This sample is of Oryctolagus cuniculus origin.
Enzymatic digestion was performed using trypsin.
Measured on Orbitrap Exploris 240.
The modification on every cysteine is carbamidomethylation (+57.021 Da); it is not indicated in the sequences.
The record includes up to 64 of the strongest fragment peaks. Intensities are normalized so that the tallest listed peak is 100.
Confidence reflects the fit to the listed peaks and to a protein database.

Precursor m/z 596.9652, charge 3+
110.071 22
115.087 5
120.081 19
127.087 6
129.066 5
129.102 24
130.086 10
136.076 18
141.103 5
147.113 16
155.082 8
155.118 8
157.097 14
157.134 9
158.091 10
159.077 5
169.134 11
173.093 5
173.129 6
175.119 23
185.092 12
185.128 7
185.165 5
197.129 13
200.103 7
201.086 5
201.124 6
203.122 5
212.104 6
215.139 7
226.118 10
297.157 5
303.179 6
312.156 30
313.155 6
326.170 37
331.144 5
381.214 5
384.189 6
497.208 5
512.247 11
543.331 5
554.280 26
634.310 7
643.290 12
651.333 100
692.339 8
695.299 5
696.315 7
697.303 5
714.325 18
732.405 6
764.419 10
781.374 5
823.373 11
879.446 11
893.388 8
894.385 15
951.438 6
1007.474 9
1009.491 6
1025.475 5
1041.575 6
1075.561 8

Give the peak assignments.
y1 at 175.12, y3 at 303.18, y6 at 554.28, y7 at 651.33, y7++ at 326.17, y8 at 764.42, y9 at 879.45, y11 at 1075.56, b2 at 185.09, b3 at 313.16, b4 at 384.19, b5 at 512.25, b6 at 643.29, b7 at 714.33, b10 at 1025.48, y1-NH3 at 158.09, y7-NH3 at 634.31, b7-H2O at 696.32, b7-NH3 at 697.30, a2 at 157.10, internal PG-CO at 127.09, internal AG at 129.07, internal PG at 155.08, internal PV-CO at 169.13, internal PV at 197.13, internal QA at 200.10, internal PGG at 212.10, internal PQ at 226.12, internal PQA at 297.16, internal PVD at 312.16, internal AQM at 331.14, imm(H) at 110.07

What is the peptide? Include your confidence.
SPQAQMAPVDIPGGHAGR
Conf.: 0.99